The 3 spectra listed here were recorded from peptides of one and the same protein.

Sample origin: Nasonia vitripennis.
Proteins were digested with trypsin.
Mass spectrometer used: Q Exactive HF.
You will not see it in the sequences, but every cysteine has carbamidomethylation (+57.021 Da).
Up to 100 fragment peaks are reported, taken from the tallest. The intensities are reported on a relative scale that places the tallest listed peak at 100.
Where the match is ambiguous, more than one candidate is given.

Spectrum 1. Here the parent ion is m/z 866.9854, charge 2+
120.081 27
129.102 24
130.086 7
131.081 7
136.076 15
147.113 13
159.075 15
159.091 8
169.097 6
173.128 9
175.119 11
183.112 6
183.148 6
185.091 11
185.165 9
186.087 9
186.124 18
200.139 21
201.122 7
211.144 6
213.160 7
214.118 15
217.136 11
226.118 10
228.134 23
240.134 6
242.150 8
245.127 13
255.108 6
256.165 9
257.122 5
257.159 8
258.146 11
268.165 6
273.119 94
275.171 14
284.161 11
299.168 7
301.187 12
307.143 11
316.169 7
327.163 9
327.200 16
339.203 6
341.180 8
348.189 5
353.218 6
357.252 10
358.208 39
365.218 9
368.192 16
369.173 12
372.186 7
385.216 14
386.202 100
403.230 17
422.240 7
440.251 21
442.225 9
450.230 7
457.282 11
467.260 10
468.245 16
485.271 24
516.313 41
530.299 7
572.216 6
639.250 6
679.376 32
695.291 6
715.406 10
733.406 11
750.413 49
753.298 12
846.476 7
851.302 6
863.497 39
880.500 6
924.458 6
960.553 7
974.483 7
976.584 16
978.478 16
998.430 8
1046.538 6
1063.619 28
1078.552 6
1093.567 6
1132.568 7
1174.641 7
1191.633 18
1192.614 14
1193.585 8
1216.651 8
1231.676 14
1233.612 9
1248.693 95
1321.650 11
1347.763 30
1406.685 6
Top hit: SANLVGQSIIAYLQQK
Posterior probability: 0.99
Labelled peaks: 386.202 b4 | 1248.693 y11 | 273.119 b3 | 750.413 y6 | 516.313 y4 | 358.208 a4 | 863.497 y7 | 679.376 y5 | 1347.763 y12 | 1063.619 y9 | 129.102 y1-H2O | 485.271 b5 | 228.134 internal NL | 200.139 internal NL-CO | 403.230 y3 | 976.584 y8 | 368.192 b4-H2O | 327.200 internal NLV | 468.245 b5-NH3 | 159.075 b2 | 136.076 imm(Y) | 275.171 y2 | 385.216 y3-H2O | 1231.676 y11-NH3 | 245.127 a3 | 147.113 y1 | 369.173 b4-NH3 | 258.146 y2-NH3 | 467.260 b5-H2O | 186.087 internal AN | 185.165 internal LV-CO | 173.128 internal SI-CO | 257.159 y2-H2O | 242.150 internal LQ | 846.476 y7-NH3 | 201.122 internal SI | 299.168 internal ANL | 130.086 y1-NH3 | 1174.641 y10-NH3 | 213.160 internal LV | 131.081 a2 | 372.186 internal VGQS | 255.108 b3-H2O | 183.112 internal SI-H2O | 348.189 internal IAY | 257.122 internal QQ

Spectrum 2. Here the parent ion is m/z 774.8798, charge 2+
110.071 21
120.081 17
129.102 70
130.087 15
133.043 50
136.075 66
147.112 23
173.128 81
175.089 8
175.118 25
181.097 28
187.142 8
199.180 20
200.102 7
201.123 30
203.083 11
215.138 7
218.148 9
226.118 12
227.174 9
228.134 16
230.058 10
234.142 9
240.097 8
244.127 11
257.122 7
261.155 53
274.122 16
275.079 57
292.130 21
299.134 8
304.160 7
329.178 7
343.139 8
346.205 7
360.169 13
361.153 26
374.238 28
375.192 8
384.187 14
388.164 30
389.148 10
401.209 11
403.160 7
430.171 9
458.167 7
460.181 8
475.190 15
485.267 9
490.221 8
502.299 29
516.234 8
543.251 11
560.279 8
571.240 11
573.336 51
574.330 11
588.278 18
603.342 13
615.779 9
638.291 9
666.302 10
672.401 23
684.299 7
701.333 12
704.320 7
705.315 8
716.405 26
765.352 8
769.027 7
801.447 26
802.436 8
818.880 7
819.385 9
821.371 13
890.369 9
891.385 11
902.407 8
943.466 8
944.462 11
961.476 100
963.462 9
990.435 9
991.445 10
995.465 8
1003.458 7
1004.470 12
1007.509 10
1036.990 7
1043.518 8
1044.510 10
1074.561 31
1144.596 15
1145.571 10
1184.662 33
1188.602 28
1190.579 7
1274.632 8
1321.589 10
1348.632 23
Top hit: SICNICEVAQINK
Posterior probability: 0.99
Labelled peaks: 961.476 y8 | 173.128 a2 | 129.102 y1-H2O | 261.155 y2 | 573.336 y5 | 133.043 imm(C(cam)) | 1074.561 y9 | 388.164 internal ICN | 201.123 b2 | 502.299 y4 | 1188.602 y10 | 374.238 y3 | 801.447 y7 | 361.153 b3 | 672.401 y6 | 1348.632 y11 | 147.112 y1 | 588.278 b5 | 475.190 b4 | 130.087 y1-NH3 | 244.127 y2-NH3 | 666.302 y11-NH3++ | 389.148 internal CEV | 485.267 y4-NH3 | 343.139 b3-H2O | 943.466 y8-H2O | 458.167 b4-NH3

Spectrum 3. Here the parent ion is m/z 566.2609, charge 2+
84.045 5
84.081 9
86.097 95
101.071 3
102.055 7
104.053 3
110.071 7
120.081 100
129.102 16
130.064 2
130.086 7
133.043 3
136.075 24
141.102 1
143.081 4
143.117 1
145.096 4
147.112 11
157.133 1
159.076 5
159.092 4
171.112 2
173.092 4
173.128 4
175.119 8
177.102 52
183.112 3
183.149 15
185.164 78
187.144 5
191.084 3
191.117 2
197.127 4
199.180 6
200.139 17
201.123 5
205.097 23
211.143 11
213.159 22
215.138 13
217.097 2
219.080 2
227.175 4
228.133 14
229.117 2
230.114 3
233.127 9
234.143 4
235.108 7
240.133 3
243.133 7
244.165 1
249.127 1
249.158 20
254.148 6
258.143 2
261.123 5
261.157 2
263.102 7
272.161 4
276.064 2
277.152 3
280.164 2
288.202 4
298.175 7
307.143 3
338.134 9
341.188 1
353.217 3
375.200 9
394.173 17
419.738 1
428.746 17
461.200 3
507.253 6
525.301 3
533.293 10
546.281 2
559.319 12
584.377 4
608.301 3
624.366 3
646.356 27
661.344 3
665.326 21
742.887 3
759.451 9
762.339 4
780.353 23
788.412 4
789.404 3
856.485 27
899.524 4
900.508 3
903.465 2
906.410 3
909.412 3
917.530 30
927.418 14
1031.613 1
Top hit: GFFDGTICSK
Posterior probability: 0.99
Labelled peaks: 120.081 imm(F) | 86.097 imm(L/I) | 177.102 a2 | 205.097 b2 | 780.353 y7 | 665.326 y6 | 394.173 y3 | 129.102 y1-H2O | 927.418 y8 | 147.112 y1 | 84.081 imm(K-NH3) | 130.086 y1-NH3 | 507.253 y4 | 254.148 internal GTI-H2O | 762.339 y7-H2O | 234.143 y2 | 272.161 internal GTI | 608.301 y5 | 909.412 y8-H2O | 133.043 imm(C(cam))

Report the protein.
Coatomer subunit alpha (A0A7M7H8T3).

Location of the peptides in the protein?
SANLVGQSIIAYLQQK (620-635), GFFDGTICSK (817-826), SICNICEVAQINK (1196-1208).

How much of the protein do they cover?
39 of 1221 residues (3%).